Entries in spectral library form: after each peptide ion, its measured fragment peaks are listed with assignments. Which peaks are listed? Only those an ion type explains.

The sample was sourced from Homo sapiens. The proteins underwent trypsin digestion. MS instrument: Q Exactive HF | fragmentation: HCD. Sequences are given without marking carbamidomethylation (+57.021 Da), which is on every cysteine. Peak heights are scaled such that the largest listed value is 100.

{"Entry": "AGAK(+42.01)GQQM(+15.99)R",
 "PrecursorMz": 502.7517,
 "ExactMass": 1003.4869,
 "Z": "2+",
 "ions": [[200.103, 11, "b3"], [258.155, 5, "y2-CH4SO"], [299.171, 15, "internal GAK(+42.01)"], [322.155, 9, "y2"], [356.193, 4, "internal K(+42.01)GQ"], [370.210, 7, "b4"], [371.204, 10, "y6-CH4SO++"], [386.214, 7, "y3-CH4SO"], [394.688, 3, "y6-NH3++"], [403.202, 25, "y6++"], [438.720, 4, "y7++"], [450.214, 12, "y3"], [467.229, 3, "y8++"], [514.271, 11, "y4-CH4SO"], [571.295, 100, "y5-CH4SO"], [578.275, 9, "y4"], [618.268, 9, "y5-NH3"], [635.293, 79, "y5"], [741.399, 18, "y6-CH4SO"], [805.397, 10, "y6"], [876.426, 3, "y7"]]}
Confidence: 99%

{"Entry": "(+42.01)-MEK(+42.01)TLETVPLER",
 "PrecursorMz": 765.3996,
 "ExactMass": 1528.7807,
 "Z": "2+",
 "ions": [[282.145, 23, "internal EK(+42.01)-H2O"], [300.157, 21, "internal EK(+42.01)"], [473.203, 14, "b3"], [514.298, 100, "y4"], [556.246, 27, "b4-H2O"], [574.253, 27, "b4"], [613.367, 22, "y5"], [714.412, 18, "y6"], [843.454, 45, "y7"], [956.539, 39, "y8"], [1057.576, 36, "y9"]]}
Confidence: 99%